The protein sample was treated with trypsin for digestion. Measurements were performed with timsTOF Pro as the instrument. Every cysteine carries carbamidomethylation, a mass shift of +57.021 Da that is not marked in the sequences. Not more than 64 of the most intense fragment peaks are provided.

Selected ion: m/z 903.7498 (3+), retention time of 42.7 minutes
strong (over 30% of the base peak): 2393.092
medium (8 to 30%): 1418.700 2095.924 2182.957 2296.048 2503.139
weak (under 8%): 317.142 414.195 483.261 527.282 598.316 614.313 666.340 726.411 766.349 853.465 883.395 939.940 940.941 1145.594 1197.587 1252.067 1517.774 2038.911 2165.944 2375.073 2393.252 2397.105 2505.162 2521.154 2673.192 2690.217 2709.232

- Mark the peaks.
  - 598.32: y6
- 726.41: y7
- 1145.59: y10
- 666.34: y11²⁺
- 1418.70: y12
- 1517.77: y13
- 939.94: y16²⁺
- 2038.91: y17
- 2095.92: y18
- 2182.96: y19
- 2296.05: y20
- 2393.09: y21
- 2521.15: y22
- 317.14: b3
- 414.20: b4
- 527.28: b5
- 614.31: b6
- 483.26: y5-H2O
- 2165.94: y19-NH3
- 2375.07: y21-H2O
- 2503.14: y22-H2O
- 1252.07: y22-H2O²⁺
- 2709.23: precursor

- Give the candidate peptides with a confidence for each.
  TSQPISGCSNCVSWYQQKPGEAPK
P(correct): 0.99